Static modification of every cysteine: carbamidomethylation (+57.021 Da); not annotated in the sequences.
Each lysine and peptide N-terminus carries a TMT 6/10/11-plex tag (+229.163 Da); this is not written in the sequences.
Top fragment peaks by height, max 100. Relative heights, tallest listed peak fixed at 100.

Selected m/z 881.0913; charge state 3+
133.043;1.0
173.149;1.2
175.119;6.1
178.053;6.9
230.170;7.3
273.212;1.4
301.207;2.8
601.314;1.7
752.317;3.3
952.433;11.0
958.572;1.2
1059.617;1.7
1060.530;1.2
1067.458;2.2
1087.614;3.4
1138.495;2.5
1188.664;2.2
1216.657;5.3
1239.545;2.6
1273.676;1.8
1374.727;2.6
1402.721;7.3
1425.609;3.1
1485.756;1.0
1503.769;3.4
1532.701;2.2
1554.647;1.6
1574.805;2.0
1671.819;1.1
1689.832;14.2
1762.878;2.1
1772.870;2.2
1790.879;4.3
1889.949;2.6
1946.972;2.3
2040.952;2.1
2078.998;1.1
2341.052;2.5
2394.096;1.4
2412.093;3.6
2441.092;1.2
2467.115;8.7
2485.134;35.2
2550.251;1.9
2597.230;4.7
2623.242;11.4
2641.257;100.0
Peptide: AGNEKEEGETADTVGCCSLR [99%]
Precursor mass error: -0.2 ppm
Bonds covered: 14 of 19
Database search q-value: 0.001
Protein match: DNA topoisomerase 1 (TOP1, P11387)
Protein's organism: Homo sapiens
Neutral mass: 2640.252 Da
Residues whose order the peaks leave open: G2-E4, C16-L19
Peak identities: {"133.043": "C(cam) immonium", "175.119": "y1", "230.170": "whole tag", "273.212": "a1", "301.207": "b1", "601.314": "b4", "752.317": "y6", "952.433": "y8", "958.572": "b5", "1059.617": "a6", "1067.458": "y9", "1087.614": "b6", "1138.495": "y10", "1188.664": "a7", "1216.657": "b7", "1239.545": "y11", "1273.676": "b8", "1374.727": "a9", "1402.721": "b9", "1425.609": "y13", "1485.756": "b10-H2O", "1503.769": "b10", "1554.647": "y14", "1574.805": "b11", "1671.819": "b12-H2O", "1689.832": "b12", "1762.878": "a13", "1772.870": "b13-H2O", "1790.879": "b13", "1889.949": "b14", "1946.972": "b15", "2040.952": "y16", "2341.052": "y19", "2641.257": "precursor"}

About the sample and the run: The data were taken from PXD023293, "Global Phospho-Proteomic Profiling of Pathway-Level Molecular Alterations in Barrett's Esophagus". The sample is from Homo sapiens. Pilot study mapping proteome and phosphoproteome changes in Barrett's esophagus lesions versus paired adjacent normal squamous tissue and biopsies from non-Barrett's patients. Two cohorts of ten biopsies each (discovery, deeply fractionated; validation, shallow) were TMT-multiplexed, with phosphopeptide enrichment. Sample details: material: esophageal biopsy; multiplexed: Barrett's esophagus, paired adjacent normal and non-Barrett's control biopsies. Digestion enzyme: trypsin. Instrument = Q Exactive HF-X. The peak lists were processed by MaxQuant, which moves fragments of known charge to their 1+ m/z.